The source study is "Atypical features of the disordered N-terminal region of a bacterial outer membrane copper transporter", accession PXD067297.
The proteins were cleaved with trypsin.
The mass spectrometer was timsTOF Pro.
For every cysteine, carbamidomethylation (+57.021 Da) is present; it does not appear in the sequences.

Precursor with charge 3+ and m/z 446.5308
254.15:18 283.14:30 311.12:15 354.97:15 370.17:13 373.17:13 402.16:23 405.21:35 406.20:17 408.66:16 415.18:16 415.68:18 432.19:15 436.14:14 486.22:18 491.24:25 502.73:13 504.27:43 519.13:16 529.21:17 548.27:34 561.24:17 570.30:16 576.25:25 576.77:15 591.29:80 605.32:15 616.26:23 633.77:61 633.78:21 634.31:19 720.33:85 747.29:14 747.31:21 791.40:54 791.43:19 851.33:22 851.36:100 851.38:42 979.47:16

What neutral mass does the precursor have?
1336.571 Da, which is the difference m/z − 1.00728 multiplied by 3.

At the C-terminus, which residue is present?
The residue is arginine (R).

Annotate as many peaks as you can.
y(5): 720.33
y(4): 591.29
y(10) 2+: 633.77
y(6): 851.38
y(3): 405.21
y(9) 2+: 576.25
b(7): 747.31
y(7): 979.47
int GDKM: 432.19

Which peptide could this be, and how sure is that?
* ADGDKMEWTER, near certain